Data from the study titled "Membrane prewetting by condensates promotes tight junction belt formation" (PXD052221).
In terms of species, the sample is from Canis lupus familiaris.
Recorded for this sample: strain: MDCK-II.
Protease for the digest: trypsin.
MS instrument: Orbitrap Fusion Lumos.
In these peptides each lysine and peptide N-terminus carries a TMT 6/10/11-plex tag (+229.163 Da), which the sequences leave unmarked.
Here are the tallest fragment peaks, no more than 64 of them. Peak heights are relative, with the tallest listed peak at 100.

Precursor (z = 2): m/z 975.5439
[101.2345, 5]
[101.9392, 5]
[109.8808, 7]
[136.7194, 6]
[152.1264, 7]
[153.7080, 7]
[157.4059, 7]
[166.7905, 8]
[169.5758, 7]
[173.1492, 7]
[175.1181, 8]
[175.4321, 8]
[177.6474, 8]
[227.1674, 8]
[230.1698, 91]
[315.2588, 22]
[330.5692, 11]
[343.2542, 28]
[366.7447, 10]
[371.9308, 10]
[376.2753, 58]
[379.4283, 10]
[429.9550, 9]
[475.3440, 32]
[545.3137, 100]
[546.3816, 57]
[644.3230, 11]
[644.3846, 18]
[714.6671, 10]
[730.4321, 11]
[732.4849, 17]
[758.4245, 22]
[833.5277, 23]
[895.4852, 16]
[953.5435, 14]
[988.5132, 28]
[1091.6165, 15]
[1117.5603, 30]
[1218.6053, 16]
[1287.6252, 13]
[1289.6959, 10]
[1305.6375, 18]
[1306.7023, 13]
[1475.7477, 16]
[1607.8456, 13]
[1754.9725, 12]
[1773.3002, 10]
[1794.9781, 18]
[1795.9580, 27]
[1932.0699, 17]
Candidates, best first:
  LSDVNTEETSVAVK 0.99
Monoisotopic mass: 1949.0723 Da
Precursor mass error: +0.5 ppm
Share of listed intensity explained: 68%
Bond coverage: 12 of 13
Stretches of unproven order: S2-D3
Fragment matches:
| m/z | ion |
|---|---|
| 376.2753 | y1 |
| 475.3440 | y2 |
| 546.3816 | y3 |
| 732.4849 | y5 |
| 833.5277 | y6 |
| 1091.6165 | y8 |
| 1306.7023 | y10 |
| 1607.8456 | y13 |
| 343.2542 | b1 |
| 545.3137 | b3 |
| 644.3846 | b4 |
| 758.4245 | b5 |
| 988.5132 | b7 |
| 1117.5603 | b8 |
| 1218.6053 | b9 |
| 1305.6375 | b10 |
| 1475.7477 | b12 |
| 1287.6252 | b10-H2O |
| 315.2588 | a1 |
| 730.4321 | a5 |
| 230.1698 | tag ion |